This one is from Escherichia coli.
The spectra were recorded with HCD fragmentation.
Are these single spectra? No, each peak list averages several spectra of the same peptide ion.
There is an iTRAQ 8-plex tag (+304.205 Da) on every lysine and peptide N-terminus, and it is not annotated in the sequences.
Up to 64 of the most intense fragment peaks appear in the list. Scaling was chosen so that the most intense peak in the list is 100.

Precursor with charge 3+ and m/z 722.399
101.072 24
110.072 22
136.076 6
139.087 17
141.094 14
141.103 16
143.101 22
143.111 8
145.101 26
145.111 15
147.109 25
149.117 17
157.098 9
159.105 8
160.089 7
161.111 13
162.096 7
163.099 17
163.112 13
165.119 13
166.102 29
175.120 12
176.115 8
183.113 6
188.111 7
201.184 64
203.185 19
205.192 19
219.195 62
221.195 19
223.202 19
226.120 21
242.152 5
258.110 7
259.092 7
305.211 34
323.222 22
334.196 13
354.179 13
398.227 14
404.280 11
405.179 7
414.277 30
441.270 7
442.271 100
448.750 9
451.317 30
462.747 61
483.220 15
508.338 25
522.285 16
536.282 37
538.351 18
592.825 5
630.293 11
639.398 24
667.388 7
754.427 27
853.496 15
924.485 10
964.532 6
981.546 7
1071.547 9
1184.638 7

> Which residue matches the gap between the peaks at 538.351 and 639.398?
The residue matching the gap of 101.047 is threonine (T), residue mass 101.048.

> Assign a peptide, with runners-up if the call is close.
1) HPQQEFLQVDTSK, confident

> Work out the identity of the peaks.
* 101.072 = imm(Q)
* 110.072 = imm(H)
* 305.211 = intact tag
* 334.196 = b3++
* 354.179 = internal PQQ
* 398.227 = b4++
* 405.179 = internal QEF
* 414.277 = a1+
* 442.271 = b1+
* 451.317 = y1+
* 462.747 = b5++
* 483.220 = internal PQQE
* 536.282 = b6++
* 538.351 = y2+
* 592.825 = b7++
* 630.293 = internal PQQEF
* 639.398 = y3+
* 667.388 = b3+
* 754.427 = y4+
* 853.496 = y5+
* 924.485 = b5+
* 964.532 = y6-NH3+
* 981.546 = y6+
* 1071.547 = b6+
* 1184.638 = b7+

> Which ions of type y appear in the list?
y1, y2, y3, y4, y5 and y6.

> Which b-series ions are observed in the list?
b1, b3, b4, b5, b6 and b7.

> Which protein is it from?
ATP-dependent Clp protease ATP-binding subunit ClpX (clpX, P0A6H1), residues 230 to 242.

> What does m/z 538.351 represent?
You are looking at y2+ at m/z 538.351, which corresponds to the last 2 residues (SK), charge 1+.